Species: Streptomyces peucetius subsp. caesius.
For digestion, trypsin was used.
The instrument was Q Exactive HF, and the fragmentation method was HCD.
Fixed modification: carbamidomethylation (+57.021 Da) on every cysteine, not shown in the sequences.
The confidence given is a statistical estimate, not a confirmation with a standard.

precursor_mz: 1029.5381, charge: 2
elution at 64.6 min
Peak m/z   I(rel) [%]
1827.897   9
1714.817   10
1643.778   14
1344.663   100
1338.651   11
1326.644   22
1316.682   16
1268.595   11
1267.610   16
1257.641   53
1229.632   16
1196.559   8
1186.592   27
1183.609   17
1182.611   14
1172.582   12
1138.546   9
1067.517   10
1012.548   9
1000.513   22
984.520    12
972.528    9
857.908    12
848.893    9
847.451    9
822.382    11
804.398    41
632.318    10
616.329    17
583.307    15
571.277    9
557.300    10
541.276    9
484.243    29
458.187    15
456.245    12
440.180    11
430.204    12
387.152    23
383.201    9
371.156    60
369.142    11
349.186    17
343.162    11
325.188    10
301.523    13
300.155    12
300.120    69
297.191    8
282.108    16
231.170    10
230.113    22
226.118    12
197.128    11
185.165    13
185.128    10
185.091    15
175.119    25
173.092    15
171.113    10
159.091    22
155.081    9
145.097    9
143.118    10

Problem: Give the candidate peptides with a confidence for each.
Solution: TAGFAEARPVWASPSDALVL
Posterior probability: 99%

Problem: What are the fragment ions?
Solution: {"b13+": 1344.66, "internal PSD": 300.12, "internal PSDA": 371.16, "b12+": 1257.64, "b8+": 804.40, "internal PSDAL": 484.24, "b11+": 1186.59, "internal SPSD": 387.15, "b10+": 1000.51, "immonium W": 159.09, "b3+": 230.11, "b13-H2O+": 1326.64, "a12+": 1229.63, "internal PSD-H2O": 282.11, "internal PSDALV": 583.31, "b2+": 173.09, "b16+": 1643.78, "b17++": 857.91, "internal DAL": 300.16, "b5-H2O+": 430.20, "internal ASPS": 343.16, "b16++": 822.38, "b17+": 1714.82, "y2+": 231.17, "b2-H2O+": 155.08, "internal PVWAS": 541.28, "a2+": 145.10, "b18+": 1827.90, "a10+": 972.53}

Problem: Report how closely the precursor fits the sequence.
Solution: Expected m/z 1029.5364; deviation +1.7 ppm.

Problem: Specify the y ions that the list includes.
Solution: y2.